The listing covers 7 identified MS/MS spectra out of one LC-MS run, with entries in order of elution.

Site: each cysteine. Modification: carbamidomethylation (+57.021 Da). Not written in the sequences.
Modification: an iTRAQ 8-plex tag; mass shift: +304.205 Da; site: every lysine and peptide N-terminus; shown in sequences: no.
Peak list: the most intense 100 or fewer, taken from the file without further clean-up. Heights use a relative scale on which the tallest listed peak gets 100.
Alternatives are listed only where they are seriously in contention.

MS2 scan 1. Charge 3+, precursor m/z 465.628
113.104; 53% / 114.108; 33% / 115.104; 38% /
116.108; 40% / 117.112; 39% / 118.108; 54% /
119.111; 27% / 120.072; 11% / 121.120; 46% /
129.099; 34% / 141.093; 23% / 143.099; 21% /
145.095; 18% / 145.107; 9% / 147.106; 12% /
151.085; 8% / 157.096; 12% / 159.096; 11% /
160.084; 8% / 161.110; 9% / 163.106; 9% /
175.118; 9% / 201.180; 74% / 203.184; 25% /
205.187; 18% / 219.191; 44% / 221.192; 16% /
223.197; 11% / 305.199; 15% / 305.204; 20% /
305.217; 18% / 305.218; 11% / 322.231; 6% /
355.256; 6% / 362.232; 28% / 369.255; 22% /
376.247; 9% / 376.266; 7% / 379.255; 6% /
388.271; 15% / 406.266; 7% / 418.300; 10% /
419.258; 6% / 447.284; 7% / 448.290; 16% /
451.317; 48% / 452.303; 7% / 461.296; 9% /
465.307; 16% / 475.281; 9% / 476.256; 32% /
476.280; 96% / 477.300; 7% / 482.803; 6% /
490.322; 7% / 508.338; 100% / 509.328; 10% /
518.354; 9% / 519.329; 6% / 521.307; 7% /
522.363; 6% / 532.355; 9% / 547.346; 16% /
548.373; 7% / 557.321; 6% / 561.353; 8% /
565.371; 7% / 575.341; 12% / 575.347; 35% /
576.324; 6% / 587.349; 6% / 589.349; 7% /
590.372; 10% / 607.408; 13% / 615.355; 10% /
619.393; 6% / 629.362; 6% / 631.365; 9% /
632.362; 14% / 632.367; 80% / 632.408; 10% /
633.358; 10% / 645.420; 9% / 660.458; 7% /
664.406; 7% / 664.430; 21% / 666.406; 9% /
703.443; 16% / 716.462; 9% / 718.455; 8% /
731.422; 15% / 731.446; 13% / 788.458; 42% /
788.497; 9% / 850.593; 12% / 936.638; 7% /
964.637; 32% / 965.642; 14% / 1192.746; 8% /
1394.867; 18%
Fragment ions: 451.317 y1 +K, 508.338 y2 +G, 607.408 y3 +V, 664.430 y4 +G, 362.232 b1 +G, 476.280 b2 +N, 575.347 b3 +V, 632.367 b4 +G, 731.446 b5 +V, 788.458 b6 +G, 590.372 y3-NH3, 448.290 a2, 547.346 a3, 703.443 a5, 1394.867 p, 113.104 reporter, 114.108 reporter, 115.104 reporter, 116.108 reporter, 117.112 reporter, 118.108 reporter, 119.111 reporter, 121.120 reporter
Putative peptide: GNVGVGVGK
Est. probability: 0.99
Modifications: only the fixed ones
Molecular formula: C47[13C]14H107N17[15N]2O17
Calculated monoisotopic mass: 1393.8503 Da
Backbone bonds with an ion: 8 of 8

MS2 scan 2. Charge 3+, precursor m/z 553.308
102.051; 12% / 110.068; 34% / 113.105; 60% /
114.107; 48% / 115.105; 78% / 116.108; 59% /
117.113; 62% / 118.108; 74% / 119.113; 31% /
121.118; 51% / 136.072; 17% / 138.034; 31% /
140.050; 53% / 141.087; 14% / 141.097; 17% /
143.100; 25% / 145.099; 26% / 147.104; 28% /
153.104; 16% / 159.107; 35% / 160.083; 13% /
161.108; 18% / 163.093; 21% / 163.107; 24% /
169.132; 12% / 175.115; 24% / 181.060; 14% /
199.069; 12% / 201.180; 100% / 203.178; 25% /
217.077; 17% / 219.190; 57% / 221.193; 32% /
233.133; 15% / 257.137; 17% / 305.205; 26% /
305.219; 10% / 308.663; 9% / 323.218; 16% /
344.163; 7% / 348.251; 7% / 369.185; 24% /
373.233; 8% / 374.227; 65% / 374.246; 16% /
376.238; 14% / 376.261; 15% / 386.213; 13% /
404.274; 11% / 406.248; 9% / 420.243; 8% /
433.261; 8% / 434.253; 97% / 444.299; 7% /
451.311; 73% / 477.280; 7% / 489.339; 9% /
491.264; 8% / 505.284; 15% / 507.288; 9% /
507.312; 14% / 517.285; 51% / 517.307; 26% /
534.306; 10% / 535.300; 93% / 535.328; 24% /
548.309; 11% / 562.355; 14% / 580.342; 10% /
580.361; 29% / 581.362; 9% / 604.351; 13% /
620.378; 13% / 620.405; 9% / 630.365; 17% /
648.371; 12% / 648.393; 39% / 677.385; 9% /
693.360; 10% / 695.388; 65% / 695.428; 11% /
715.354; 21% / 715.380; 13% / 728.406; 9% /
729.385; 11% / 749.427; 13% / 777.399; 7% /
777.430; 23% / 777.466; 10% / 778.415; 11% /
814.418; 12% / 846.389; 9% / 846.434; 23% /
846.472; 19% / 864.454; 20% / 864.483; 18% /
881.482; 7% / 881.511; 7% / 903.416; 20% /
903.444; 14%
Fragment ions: 451.311 y1 +K, 580.361 y2 +E, 695.388 y3 +D, 881.482 y5 +SV, 434.253 b1 +E, 535.300 b2 +T, 648.393 b3 +I, 777.430 b4 +E, 864.454 b5 +S, 562.355 y2-H2O, 677.385 y3-H2O, 517.285 b2-H2O, 630.365 b3-H2O, 846.434 b5-H2O, 507.312 a2, 113.105 reporter, 114.107 reporter, 115.105 reporter, 116.108 reporter, 117.113 reporter, 118.108 reporter, 119.113 reporter, 121.118 reporter, 581.362 y2 isotope
Putative peptide: ETIESVDEK
Est. probability: 0.99
Modifications: only the fixed ones
Molecular formula: C57[13C]14H120N16[15N]2O26
Calculated monoisotopic mass: 1656.9032 Da
Backbone bonds with an ion: 8 of 8

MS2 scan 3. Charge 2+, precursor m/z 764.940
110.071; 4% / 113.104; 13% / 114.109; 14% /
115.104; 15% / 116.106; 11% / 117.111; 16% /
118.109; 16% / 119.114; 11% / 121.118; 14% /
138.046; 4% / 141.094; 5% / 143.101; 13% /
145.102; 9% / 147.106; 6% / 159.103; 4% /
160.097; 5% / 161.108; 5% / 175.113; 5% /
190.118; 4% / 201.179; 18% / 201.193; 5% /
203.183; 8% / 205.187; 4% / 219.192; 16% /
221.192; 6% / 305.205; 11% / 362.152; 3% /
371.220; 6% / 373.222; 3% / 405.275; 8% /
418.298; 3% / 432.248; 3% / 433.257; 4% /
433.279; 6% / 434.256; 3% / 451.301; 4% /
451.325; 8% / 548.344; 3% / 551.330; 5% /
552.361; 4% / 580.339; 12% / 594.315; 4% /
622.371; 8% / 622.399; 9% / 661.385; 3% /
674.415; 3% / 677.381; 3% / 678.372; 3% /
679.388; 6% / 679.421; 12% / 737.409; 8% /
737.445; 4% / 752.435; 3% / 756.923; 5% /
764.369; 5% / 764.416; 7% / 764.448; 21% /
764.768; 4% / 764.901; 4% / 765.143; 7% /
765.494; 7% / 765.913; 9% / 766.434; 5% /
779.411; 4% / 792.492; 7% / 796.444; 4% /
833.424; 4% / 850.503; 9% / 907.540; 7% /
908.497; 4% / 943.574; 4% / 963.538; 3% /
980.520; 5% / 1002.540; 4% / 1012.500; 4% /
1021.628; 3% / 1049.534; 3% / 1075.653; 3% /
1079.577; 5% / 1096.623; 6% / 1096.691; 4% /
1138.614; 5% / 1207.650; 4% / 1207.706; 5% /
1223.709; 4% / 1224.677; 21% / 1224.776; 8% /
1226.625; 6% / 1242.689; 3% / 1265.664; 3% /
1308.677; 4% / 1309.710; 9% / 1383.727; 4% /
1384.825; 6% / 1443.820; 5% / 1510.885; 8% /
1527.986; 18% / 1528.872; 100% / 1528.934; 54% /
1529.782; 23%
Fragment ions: 451.325 y1 +K, 622.371 y3 +GN, 737.409 y4 +D, 850.503 y5 +I, 1096.623 y7 +FV, 433.279 b1 +Q, 580.339 b2 +F, 679.421 b3 +V, 792.492 b4 +I, 548.344 y2-NH3, 661.385 b3-H2O, 405.275 a1, 113.104 reporter, 114.109 reporter, 115.104 reporter, 116.106 reporter, 117.111 reporter, 118.109 reporter, 119.114 reporter, 121.118 reporter
Putative peptide: QFVIDGNK
Est. probability: 0.90
Modifications: only the fixed ones
Molecular formula: C55[13C]14H113N17[15N]2O19
Calculated monoisotopic mass: 1527.8871 Da
Backbone bonds with an ion: 6 of 7

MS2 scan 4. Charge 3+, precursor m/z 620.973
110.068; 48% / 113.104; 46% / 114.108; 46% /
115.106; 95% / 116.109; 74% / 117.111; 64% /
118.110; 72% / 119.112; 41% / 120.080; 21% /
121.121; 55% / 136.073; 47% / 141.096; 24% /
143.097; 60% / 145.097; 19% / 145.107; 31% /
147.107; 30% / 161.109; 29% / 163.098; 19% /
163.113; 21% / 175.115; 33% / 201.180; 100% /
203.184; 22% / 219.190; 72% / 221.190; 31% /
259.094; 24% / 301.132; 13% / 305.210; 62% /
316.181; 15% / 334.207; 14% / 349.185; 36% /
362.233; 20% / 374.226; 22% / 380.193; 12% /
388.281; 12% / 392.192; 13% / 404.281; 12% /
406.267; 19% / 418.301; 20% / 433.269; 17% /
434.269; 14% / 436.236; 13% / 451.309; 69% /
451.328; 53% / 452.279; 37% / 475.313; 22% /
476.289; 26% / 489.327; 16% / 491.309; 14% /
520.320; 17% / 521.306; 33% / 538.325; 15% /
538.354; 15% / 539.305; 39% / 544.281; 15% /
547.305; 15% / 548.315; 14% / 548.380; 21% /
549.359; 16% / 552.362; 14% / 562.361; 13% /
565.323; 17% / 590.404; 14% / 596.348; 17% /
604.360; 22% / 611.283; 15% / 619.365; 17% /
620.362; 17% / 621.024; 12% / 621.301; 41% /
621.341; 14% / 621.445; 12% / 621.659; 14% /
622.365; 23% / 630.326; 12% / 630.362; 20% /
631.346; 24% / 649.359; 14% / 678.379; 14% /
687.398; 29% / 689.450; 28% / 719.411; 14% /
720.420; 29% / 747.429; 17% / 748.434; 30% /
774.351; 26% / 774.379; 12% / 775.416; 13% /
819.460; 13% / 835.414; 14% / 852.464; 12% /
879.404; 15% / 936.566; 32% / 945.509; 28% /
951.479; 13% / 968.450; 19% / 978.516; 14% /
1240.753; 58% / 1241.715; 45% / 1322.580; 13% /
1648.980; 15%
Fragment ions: 349.185 y3 +SSR, 611.283 y5 +FD, 774.351 y6 +Y, 1322.580 y11, 452.279 b1 +F, 544.281 b7++, 521.306 b2-H2O, 136.073 Imm-Y, 113.104 reporter, 114.108 reporter, 115.106 reporter, 116.109 reporter, 117.111 reporter, 118.110 reporter, 119.112 reporter, 121.121 reporter
Putative peptide: FSPQEGHYFDSSR
Est. probability: 0.90
Modifications: only the fixed ones
Molecular formula: C76[13C]7H117N22[15N]O26
Calculated monoisotopic mass: 1859.8745 Da
Backbone bonds with an ion: 5 of 12

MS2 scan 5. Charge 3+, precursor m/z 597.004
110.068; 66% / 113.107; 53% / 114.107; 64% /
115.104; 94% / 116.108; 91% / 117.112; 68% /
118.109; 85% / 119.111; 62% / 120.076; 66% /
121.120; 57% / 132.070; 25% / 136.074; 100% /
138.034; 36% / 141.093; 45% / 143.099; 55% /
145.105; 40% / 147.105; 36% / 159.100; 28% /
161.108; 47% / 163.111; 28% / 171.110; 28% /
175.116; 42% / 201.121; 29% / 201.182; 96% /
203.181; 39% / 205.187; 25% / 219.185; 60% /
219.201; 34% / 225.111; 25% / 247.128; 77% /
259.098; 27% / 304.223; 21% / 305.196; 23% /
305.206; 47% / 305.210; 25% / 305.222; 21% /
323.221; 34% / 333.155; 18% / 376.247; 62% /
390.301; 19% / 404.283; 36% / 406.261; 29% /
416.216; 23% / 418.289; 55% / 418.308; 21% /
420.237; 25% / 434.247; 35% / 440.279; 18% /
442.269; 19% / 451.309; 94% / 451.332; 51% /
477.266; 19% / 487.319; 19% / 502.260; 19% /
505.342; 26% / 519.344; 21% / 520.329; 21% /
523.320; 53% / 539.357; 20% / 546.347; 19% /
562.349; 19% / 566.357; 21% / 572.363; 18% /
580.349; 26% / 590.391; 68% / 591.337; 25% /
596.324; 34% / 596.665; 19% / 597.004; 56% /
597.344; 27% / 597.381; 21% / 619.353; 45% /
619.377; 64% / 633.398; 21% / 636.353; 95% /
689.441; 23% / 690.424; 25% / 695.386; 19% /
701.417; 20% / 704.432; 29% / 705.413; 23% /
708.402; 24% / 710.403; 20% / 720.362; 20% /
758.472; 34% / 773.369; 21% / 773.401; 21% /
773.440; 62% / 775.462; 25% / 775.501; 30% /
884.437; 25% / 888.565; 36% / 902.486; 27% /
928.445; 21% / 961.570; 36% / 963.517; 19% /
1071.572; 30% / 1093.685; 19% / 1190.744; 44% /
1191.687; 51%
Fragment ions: 175.116 y1 +R, 636.353 y5, 773.401 y6 +H, 1071.572 y9 +GLQ, 418.289 b1 +I, 619.377 b3 +SN, 775.462 b5 +VG, 884.437 y7-NH3, 487.319 b2-H2O, 701.417 b4-NH3, 390.301 a1, 591.337 p-NH3+++, 597.004 p+++, 113.107 reporter, 114.107 reporter, 115.104 reporter, 116.108 reporter, 117.112 reporter, 118.109 reporter, 119.111 reporter, 121.120 reporter
Putative peptide: ISNVGLQHSLNFR
Est. probability: 0.90
Modifications: only the fixed ones
Molecular formula: C72[13C]7H129N24[15N]O22
Calculated monoisotopic mass: 1787.9949 Da
Backbone bonds with an ion: 7 of 12

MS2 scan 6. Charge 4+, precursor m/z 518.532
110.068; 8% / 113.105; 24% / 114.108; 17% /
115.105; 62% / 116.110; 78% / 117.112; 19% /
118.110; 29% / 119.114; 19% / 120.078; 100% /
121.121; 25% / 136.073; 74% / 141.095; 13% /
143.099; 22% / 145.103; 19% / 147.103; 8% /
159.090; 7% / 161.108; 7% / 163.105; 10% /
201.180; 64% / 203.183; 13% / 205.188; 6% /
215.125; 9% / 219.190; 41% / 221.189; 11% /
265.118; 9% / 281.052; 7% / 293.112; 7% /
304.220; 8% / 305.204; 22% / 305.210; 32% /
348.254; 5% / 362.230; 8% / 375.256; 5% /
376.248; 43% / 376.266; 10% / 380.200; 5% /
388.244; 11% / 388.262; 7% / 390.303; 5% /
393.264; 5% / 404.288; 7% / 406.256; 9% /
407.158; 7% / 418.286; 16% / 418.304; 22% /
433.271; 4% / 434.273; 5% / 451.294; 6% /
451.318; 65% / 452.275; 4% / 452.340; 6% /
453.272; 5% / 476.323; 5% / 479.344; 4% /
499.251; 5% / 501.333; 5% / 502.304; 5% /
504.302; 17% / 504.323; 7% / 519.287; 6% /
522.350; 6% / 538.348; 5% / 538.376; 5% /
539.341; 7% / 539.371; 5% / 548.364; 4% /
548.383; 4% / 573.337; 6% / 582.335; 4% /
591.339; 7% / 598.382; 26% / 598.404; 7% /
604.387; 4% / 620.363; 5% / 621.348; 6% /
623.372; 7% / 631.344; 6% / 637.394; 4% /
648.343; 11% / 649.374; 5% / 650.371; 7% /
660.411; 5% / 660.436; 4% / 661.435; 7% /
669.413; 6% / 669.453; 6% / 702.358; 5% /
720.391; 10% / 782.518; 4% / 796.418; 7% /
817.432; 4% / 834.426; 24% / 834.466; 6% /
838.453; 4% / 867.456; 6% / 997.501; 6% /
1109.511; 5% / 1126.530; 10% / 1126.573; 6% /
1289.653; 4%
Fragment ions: 451.318 y1 +K, 598.382 y2 +F, 669.413 y3 +A, 782.518 y4 +L, 376.248 b1 +A, 504.302 b2 +Q, 591.339 b3 +S, 720.391 b4 +E, 834.426 b5 +N, 997.501 b6 +Y, 1126.530 b7 +E, 573.337 b3-H2O, 702.358 b4-H2O, 1109.511 b7-NH3, 348.254 a1, 476.323 a2, 407.158 internal ENY, 136.073 Imm-Y, 305.210 tag ion, 113.105 reporter, 114.108 reporter, 115.105 reporter, 116.110 reporter, 117.112 reporter, 118.110 reporter, 119.114 reporter, 121.121 reporter
Putative peptide: AQSENYEYLAFK
Est. probability: 0.99
Modifications: only the fixed ones
Molecular formula: C81[13C]14H143N21[15N]2O28
Calculated monoisotopic mass: 2070.0883 Da
Backbone bonds with an ion: 11 of 11

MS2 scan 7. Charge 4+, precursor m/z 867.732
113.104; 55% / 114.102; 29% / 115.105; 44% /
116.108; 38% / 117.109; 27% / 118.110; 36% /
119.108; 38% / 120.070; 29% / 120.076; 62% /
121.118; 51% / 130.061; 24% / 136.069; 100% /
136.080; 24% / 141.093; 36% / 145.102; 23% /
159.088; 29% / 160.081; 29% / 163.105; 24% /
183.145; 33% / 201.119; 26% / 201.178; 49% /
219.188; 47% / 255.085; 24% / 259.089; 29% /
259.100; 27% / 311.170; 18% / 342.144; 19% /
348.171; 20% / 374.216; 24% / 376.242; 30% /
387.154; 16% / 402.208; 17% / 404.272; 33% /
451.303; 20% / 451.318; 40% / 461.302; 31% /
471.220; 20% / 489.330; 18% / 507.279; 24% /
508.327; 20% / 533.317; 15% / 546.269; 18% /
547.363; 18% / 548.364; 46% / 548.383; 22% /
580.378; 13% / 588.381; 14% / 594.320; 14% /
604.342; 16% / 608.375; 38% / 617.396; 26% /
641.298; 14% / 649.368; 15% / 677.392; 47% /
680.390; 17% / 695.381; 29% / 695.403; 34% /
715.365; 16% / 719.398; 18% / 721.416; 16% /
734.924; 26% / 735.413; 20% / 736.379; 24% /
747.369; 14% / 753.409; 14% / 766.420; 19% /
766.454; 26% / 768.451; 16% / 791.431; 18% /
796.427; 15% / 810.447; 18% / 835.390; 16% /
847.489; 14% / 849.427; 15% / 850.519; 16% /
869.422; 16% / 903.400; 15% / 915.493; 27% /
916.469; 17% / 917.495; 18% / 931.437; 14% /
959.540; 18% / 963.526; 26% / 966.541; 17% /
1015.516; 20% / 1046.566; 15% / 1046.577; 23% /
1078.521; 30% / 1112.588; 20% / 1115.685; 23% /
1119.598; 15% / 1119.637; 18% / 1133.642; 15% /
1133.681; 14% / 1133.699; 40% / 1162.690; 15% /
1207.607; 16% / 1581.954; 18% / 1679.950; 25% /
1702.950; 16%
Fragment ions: 451.318 y1 +K, 548.364 y2 +P, 1115.685 y7, 507.279 b2 +SD, 736.379 b5 +ASA, 963.526 b7 +LN, 1119.598 b9 +VG, 113.104 reporter, 114.102 reporter, 115.105 reporter, 116.108 reporter, 117.109 reporter, 118.110 reporter, 119.108 reporter, 121.118 reporter
Putative peptide: SDASALNVGVLHLVPTLDVFPLLEDPK
Est. probability: 0.90
Modifications: only the fixed ones
Molecular formula: C145[13C]14H259N37[15N]2O46
Calculated monoisotopic mass: 3466.9537 Da
Backbone bonds with an ion: 7 of 26

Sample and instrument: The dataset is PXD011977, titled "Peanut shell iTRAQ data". The sample analysed here came from Arachis hypogaea. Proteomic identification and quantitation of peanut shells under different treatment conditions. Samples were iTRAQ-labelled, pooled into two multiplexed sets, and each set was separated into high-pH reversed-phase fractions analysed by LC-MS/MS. Experimental condition: run type: fraction series; material: shell; extract: high-pH reversed-phase peptide fraction; itraq channels: mixed treatment conditions. Proteins were subjected to digestion with trypsin. The spectra were recorded on TripleTOF 5600.